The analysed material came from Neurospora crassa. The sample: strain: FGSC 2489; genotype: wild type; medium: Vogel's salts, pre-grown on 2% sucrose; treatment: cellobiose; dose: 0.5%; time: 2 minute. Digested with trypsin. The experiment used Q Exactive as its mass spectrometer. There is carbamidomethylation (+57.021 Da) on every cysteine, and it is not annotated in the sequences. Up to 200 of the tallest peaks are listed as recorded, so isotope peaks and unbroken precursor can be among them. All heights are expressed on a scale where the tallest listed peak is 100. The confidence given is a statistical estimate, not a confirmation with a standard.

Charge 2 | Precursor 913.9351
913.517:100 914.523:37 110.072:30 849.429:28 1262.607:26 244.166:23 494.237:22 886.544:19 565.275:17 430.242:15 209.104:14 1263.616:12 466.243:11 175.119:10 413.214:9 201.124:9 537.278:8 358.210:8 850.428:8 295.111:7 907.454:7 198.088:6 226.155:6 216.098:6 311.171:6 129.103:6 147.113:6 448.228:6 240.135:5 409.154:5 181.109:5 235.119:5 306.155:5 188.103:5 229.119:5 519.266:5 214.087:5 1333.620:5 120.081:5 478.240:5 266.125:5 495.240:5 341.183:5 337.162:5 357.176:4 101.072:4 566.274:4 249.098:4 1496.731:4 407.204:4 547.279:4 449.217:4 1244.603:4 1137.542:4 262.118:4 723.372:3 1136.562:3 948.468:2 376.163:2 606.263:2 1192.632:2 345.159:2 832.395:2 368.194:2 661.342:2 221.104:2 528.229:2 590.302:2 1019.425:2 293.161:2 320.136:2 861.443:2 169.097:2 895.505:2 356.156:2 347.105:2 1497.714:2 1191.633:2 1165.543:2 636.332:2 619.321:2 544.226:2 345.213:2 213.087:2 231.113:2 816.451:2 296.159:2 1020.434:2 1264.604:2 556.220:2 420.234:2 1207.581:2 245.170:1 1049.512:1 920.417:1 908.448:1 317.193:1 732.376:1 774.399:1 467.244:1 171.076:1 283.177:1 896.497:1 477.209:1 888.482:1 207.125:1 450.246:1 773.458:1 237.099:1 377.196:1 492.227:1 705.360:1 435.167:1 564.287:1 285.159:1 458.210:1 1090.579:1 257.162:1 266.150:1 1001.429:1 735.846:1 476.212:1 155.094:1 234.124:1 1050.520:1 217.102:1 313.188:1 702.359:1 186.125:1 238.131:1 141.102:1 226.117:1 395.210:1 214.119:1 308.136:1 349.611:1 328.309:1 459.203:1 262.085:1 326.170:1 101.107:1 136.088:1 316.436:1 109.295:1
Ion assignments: 110.072 [H immonium], 1262.607 [y_13], 244.166 [y_2], 494.237 [b_4], 565.275 [b_5], 1263.616 [y_13 13C], 466.243 [a_4], 201.124 [a_2], 537.278 [a_5], 907.454 [y_9], 226.155 [y_2-18], 129.103 [y_1-18], 147.113 [y_1], 306.155 [int. HAP], 229.119 [b_2], 1333.620 [y_14], 120.081 [F immonium], 495.240 [b_4 13C], 337.162 [int. QHA], 357.176 [b_3], 101.072 [Q immonium], 566.274 [b_5 13C], 1244.603 [y_13-18], 723.372 [y_7], 356.156 [int. PGSN], 1165.543 [y_12], 636.332 [y_6], 619.321 [y_6-17], 345.213 [y_3], 245.170 [y_2 13C], 920.417 [b_9], 467.244 [a_4 13C], 477.209 [b_4-17], 450.246 [int. IQHA], 705.360 [y_7-18], 735.846 [y_15(2+)], 476.212 [int. PSSGF], 226.117 [int. APG], 101.107 [K immonium]
Top candidate: DIQHAPGSNPSSGFSTPK
Confidence: firm, 99%
PTMs: none
Error: -2.1 ppm
Intensity explained: 35%
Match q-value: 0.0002
Protein's organism: Neurospora crassa
Order not fixed by the main ion series: D1-I2, G7-N9, P10-S11, G13-S15